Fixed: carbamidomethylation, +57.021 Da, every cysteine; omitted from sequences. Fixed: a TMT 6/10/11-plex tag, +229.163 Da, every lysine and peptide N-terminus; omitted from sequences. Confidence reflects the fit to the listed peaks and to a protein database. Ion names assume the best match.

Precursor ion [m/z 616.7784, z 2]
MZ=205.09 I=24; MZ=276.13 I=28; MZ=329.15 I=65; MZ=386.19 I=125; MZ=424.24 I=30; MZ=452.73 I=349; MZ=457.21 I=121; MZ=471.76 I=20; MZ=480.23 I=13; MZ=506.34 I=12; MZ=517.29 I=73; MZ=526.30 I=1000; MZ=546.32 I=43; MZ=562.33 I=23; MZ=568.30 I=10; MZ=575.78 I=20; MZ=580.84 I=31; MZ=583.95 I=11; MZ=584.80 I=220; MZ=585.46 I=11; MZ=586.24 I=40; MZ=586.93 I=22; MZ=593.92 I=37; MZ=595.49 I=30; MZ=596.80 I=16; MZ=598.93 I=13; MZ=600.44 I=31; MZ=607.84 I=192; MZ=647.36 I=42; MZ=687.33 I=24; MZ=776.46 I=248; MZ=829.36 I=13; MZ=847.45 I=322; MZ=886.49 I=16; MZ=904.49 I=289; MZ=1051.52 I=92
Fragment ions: 329.15: y(2); 386.19: y(3); 457.21: y(4); 546.32: b(3); 586.24: y(5); 607.84: precursor-18^2; 647.36: b(4); 687.33: y(6); 776.46: b(5); 847.45: b(6) or y(7); 886.49: b(7)-18; 904.49: b(7); 1051.52: b(8)
Leading candidate: GVCTEAGM(ox)Y [99%]
Modifications: oxidation on M8
Chemical formula: C48[13C]4H82N11[15N]O18S2
Calculated mass: 1231.5416 Da
Error: +0.5 ppm
Share of listed intensity explained: 44%
Bond coverage: 6 of 8
Source protein: 26S proteasome regulatory subunit 8 (PSMC5, P62195)
Neutral mass: 1231.542 Da
Specificity: one end was not made by the enzyme
Order taken from the database: G1-C3

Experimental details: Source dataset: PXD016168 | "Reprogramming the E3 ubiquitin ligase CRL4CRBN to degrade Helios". The specimen is from Homo sapiens. Sample details: run type: fraction series; strain: Jurkat; material: cells; health: T-cell acute lymphoblastic leukemia cell line; time: 4 hours; tmt channels: vehicle (DMSO) x3, ALV1 1 µM, ALV2 1 µM; fraction: 24. Proteolysis was carried out with trypsin. The measurements used Orbitrap Fusion Lumos as the mass spectrometer and CID for fragmentation. Fragment masses are of low resolution, good to about 0.5 m/z.